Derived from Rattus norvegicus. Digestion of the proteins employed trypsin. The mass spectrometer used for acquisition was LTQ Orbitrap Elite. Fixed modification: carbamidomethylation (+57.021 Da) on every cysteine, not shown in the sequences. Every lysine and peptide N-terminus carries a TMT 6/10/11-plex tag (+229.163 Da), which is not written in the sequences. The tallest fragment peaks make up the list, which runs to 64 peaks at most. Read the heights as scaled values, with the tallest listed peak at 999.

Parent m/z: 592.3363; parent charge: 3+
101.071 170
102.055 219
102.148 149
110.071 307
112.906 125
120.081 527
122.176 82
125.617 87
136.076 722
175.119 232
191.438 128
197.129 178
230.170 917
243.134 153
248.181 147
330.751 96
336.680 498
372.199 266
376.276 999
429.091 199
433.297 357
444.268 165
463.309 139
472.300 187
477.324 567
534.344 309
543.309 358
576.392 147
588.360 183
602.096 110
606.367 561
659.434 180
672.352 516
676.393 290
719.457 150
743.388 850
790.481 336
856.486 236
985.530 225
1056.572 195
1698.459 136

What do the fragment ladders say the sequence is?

At charge 3+, a precursor m/z of 592.3363 gives a neutral mass of 1773.987 Da.

The y-ion series, read from the C-terminus, with a start of 19.018 (water plus a proton):
y1 376.276: +357.258 = K(+229.16)
y2 477.324: +101.048 = T
y3 606.367: +129.043 = E
y4 719.457: +113.090 = L/I
y5 790.481: +71.024 = A
Remaining mass between the last y ion and MH+: 984.51 = a stretch that the mass alone does not identify

b series, N-terminal end first, starting from the mass of a proton (1.007):
b 543.309: +542.302 = a stretch that the mass alone does not identify
b 672.352: +129.043 = E
b 743.388: +71.036 = A
b 856.486: +113.098 = L/I
b 985.530: +129.044 = E
b 1056.572: +71.042 = A

What the steps support is {542.302}EALEALETK; they leave the rest open. L stands for leucine or isoleucine, which have the same mass.

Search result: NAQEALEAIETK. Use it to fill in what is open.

542.302: [TMT6plex]-NAQ, 542.302 by calculation
Calculated mass 1773.988 Da; observed 1773.987 Da.

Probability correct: 0.99
Ion assignments: immonium Q = 101.071, immonium E = 102.055, tag ion = 230.170, int. LE = 243.134, y1 = 376.276, y2 = 477.324, b3 = 543.309, y3-H2O = 588.360, y3 = 606.367, b4 = 672.352, y4 = 719.457, b5 = 743.388, y5 = 790.481, b6 = 856.486, b7 = 985.530, b8 = 1056.572